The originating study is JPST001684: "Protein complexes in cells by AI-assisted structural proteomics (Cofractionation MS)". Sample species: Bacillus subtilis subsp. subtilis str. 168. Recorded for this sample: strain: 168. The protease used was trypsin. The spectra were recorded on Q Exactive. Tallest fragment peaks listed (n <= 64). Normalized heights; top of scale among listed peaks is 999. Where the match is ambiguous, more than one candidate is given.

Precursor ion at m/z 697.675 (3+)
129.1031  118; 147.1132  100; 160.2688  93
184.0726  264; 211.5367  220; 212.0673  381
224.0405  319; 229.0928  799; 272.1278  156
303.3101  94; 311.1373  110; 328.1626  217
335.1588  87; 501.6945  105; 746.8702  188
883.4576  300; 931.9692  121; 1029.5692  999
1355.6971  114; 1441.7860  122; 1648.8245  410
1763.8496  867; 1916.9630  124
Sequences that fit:
#1 NNVDGVYNADPRKDESAVK	0.90
Modifications: none | Molecular formula: C87H139N27O33 | Monoisotopic mass: 2090.0029 Da | Intensity explained: 68% | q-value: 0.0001 | Organism: Bacillus subtilis | Observed mass: 2090.003 Da | Order taken from the database: G5-V6, Y7-D10, P11-V18
Peaks accounted for:
  147.11 y1
  1029.57 y9
  746.87 y13^2+
  1648.82 y15
  1763.85 y16
  931.97 y17^2+
  229.09 b2
  328.16 b3
  129.10 y1-H2O
  212.07 b2-NH3
  311.14 b3-NH3